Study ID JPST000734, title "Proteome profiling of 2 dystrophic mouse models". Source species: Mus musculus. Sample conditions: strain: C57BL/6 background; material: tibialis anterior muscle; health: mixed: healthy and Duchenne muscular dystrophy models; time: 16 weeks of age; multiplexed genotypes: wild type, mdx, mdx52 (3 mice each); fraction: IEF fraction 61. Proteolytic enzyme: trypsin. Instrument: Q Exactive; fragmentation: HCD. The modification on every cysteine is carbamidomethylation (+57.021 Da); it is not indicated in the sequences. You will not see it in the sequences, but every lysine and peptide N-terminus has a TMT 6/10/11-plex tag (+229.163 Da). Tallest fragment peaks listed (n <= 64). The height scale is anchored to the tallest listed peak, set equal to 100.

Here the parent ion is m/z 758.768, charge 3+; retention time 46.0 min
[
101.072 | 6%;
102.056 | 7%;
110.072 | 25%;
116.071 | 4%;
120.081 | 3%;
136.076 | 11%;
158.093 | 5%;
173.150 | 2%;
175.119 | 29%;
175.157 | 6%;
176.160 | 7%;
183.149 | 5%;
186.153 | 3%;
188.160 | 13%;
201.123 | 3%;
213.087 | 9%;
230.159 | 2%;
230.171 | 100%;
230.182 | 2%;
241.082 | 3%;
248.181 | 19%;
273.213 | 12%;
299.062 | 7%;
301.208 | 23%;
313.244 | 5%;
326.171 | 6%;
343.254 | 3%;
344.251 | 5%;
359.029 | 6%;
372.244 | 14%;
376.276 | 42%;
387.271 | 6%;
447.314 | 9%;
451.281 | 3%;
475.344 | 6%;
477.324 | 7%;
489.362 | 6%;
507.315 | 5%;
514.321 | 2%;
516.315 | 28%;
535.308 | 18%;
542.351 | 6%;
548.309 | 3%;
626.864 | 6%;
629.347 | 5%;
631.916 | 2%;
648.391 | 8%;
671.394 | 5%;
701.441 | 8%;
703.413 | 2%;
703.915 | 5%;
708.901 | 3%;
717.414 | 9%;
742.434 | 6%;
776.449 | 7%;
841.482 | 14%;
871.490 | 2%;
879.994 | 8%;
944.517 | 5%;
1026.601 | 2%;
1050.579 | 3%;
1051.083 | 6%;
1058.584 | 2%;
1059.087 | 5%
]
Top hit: AAYLQENGKPLDEVLR
ID confidence: 99%
Modified residues: only the fixed ones | Calculated monoisotopic mass: 2273.2785 Da | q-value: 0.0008 | Protein: Annexin A1 (Anxa1, P10107) | Location: 82-97 | Taxon: Mus musculus
Matched peaks:
| m/z | ion |
|---|---|
| 175.119 | y1 |
| 387.271 | y3 |
| 516.315 | y4 |
| 841.482 | y7 |
| 301.208 | b1 |
| 372.244 | b2 |
| 535.308 | b3 |
| 648.391 | b4 |
| 776.449 | b5 |
| 717.414 | b9^2 |
| 879.994 | b12^2 |
| 944.517 | b13^2 |
| 1050.579 | b15^2 |
| 158.093 | y1-17 |
| 708.901 | b9-17^2 |
| 871.490 | b12-17^2 |
| 273.213 | a1 |
| 344.251 | a2 |
| 507.315 | a3 |
| 326.171 | internal PLD |
| 101.072 | imm(Q) |
| 102.056 | imm(E) |
| 136.076 | imm(Y) |
| 230.171 | intact tag |
| 1051.083 | b15^2 13C |